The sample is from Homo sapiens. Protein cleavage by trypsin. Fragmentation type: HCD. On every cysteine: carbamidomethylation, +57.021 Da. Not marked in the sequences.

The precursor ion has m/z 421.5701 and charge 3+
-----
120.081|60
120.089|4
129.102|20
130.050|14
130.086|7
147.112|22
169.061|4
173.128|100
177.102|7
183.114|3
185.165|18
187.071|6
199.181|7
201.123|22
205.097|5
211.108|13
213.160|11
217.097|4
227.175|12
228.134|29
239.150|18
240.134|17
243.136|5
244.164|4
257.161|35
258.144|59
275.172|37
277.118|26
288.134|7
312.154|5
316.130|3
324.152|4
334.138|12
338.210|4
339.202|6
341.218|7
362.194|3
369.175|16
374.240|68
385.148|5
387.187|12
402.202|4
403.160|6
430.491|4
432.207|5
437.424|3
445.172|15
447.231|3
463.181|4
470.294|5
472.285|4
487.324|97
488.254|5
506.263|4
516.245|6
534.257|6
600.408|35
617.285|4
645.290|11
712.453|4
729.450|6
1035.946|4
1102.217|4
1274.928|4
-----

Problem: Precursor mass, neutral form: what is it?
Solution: It comes to 1261.688 Da, via (m/z − 1.00728) × 3.

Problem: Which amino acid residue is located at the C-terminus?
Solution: Lysine, written K.

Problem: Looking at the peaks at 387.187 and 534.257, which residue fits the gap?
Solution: The two peaks differ by 147.070; this matches phenylalanine (F), residue mass 147.068.

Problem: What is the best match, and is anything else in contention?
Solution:
#1 SIEGFEILVQK 0.99

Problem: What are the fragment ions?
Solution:
- imm. F, 120.081
- y1-H2O, 129.102
- y1-NH3, 130.086
- y1, 147.112
- int EG-H2O, 169.061
- a2, 173.128
- int GF-CO, 177.102
- b2-H2O, 183.114
- int LV-CO, 185.165
- int EG, 187.071
- int IL-CO, 199.181
- b2, 201.123
- int GF, 205.097
- int LV, 213.160
- int IL, 227.175
- int VQ, 228.134
- int IE, 243.136
- y4 2+, 244.164
- y2-H2O, 257.161
- y2-NH3, 258.144
- y2, 275.172
- int FE, 277.118
- b3-H2O, 312.154
- int EGF-H2O, 316.130
- int EGF, 334.138
- int LVQ, 341.218
- b4-H2O, 369.175
- y3, 374.240
- b4, 387.187
- int EGFE, 463.181
- y4-NH3, 470.294
- y4, 487.324
- a5, 506.263
- b5-H2O, 516.245
- b5, 534.257
- y5, 600.408
- b6-H2O, 645.290
- y6, 729.450

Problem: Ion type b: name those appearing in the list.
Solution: b2, b4 and b5.

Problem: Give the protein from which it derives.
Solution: Myotubularin (MTM1, Q13496), residues 399 to 409.

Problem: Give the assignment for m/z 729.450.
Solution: You are looking at y6 at m/z 729.450, which corresponds to the last 6 residues (EILVQK), charge 1+.